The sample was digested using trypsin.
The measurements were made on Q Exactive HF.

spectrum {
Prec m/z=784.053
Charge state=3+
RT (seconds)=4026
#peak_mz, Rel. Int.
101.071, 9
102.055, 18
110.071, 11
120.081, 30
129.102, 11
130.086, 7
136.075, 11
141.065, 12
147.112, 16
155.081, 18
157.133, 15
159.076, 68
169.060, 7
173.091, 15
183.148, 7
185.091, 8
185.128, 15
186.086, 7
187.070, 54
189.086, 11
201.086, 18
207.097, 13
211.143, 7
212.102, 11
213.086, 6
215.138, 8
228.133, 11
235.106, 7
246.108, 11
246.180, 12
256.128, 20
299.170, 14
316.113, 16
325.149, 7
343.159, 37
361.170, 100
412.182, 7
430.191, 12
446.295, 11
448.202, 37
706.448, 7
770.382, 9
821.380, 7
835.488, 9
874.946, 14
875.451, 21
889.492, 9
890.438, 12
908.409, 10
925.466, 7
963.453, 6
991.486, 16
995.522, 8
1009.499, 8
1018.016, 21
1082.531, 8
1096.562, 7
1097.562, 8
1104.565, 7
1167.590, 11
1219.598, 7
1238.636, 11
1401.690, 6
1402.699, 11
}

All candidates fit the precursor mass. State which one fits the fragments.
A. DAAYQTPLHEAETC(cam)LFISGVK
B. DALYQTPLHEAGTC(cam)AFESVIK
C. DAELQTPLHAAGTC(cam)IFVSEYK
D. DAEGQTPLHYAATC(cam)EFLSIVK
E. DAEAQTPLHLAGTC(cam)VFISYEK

DAEGQTPLHYAATC(cam)EFLSIVK, candidate D.

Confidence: confident, 99%
Explained peaks: 147.112 y1 +K, 246.180 y2 +V, 446.295 y4 +SI, 706.448 y6 +FL, 835.488 y7 +E, 995.522 y8 +C(cam), 1096.562 y9 +T, 1167.590 y10 +A, 1238.636 y11 +A, 1401.690 y12 +Y, 874.946 y15(2+) +PLH, 925.466 y16(2+) +T, 1018.016 y18(2+) +GQ, 1082.531 y19(2+) +E, 187.070 b2 +DA, 316.113 b3 +E, 129.102 y1-H2O, 130.086 y1-NH3, 215.138 y4-NH3(2+), 1009.499 y18-NH3(2+), 169.060 b2-H2O, 159.076 a2, 101.071 imm. Q, 102.055 imm. E, 110.071 imm. H, 120.081 imm. F, 136.075 imm. Y, 875.451 y15(2+)+i, 1097.562 y9+i, 1402.699 y12+i